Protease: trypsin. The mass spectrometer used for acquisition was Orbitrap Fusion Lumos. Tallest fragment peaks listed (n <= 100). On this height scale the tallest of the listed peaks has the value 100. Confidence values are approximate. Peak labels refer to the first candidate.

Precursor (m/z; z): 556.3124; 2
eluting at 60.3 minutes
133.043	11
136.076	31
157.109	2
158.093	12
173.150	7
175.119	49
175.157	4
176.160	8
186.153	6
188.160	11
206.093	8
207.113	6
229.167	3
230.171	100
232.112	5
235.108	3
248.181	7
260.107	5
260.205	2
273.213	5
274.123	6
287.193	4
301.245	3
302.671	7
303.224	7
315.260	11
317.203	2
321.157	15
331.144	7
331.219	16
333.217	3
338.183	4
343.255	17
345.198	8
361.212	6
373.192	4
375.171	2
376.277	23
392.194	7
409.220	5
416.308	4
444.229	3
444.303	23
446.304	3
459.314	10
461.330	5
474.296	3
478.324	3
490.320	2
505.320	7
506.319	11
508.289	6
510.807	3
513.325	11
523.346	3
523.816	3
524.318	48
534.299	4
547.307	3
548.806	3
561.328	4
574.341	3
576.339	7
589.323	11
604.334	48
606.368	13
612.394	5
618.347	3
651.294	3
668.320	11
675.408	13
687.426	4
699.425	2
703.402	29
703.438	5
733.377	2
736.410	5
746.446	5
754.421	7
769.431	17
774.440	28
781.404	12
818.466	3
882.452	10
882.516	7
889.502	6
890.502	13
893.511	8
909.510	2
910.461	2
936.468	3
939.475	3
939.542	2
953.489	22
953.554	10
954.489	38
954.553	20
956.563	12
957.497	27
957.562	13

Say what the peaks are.
y1 +R = 175.12; y2 +Y = 338.18; y3 +A = 409.22; y4 +V = 508.29; y5 +C(+57.02) = 668.32; y6 +I = 781.40; b1 +(+229.16)-T = 331.22; b2 +I = 444.30; b3 +C(+57.02) = 604.33; b4 +V = 703.40; b5 +A = 774.44; y1-18 = 157.11; y1-17 = 158.09; y2-17 = 321.16; y3-17 = 392.19; y5-17 = 651.29; a1 = 303.22; a2 = 416.31; a3 = 576.34; a4 = 675.41; a5 = 746.45; prec-18(2+) = 547.31; int. C(+57.02)VA = 331.14; int. IC(+57.02)V = 373.19; int. IC(+57.02)VA = 444.23; Imm-C(cam) = 133.04; Imm-Y = 136.08; intact tag = 230.17

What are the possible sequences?
(+229.16)-TIC(+57.02)VAYR
ID confidence: 99%

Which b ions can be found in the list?
b1, b2, b3, b4 and b5.